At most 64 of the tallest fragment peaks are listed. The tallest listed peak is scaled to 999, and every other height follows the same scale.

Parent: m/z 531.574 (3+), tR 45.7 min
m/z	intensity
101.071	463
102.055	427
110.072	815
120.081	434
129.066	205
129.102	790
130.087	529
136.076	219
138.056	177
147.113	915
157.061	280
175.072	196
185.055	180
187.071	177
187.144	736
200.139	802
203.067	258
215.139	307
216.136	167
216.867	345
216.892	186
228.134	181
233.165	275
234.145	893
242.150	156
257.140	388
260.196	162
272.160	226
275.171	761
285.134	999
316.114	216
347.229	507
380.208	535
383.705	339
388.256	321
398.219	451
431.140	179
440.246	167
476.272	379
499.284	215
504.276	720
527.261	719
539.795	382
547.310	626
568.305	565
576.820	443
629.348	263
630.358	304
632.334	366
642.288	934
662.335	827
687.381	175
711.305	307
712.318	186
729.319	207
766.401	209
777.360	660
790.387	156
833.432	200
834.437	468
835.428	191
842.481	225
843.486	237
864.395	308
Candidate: HFLEDSSDDAELSK
Reliability: secure, 99%
Competing matches: -
PTMs: none; Theoretical neutral mass: 1591.7002 Da; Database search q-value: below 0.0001; Species: Mus musculus; Observed mass: 1591.700 Da; Residues the ladder does not order: H1-F2
Fragment annotation:
m/z 102.055: Imm-E
m/z 110.072: Imm-H
m/z 120.081: Imm-F
m/z 129.102: y1-H2O
m/z 130.087: y1-NH3
m/z 147.113: y1
m/z 157.061: internal SS-H2O
m/z 175.072: internal SS
m/z 185.055: internal DS-H2O
m/z 187.071: internal DA
m/z 203.067: internal DS
m/z 216.136: y2-H2O
m/z 234.145: y2
m/z 257.140: a2
m/z 285.134: b2
m/z 316.114: internal DAE
m/z 347.229: y3
m/z 380.208: b3-H2O
m/z 398.219: b3
m/z 431.140: internal DDAE
m/z 476.272: y4
m/z 527.261: b4
m/z 547.310: y5
m/z 642.288: b5
m/z 662.335: y6
m/z 711.305: b6-H2O
m/z 729.319: b6
m/z 777.360: y7
m/z 864.395: y8

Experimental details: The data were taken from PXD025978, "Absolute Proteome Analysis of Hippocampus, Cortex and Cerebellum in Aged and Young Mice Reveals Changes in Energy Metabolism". Sample: Mus musculus. Sample details: strain: C57BL/10J; extract: SDS lysate, MED FASP LysC and trypsin digest. Proteolysis was carried out with trypsin. Spectra were recorded on Q Exactive HF using HCD fragmentation.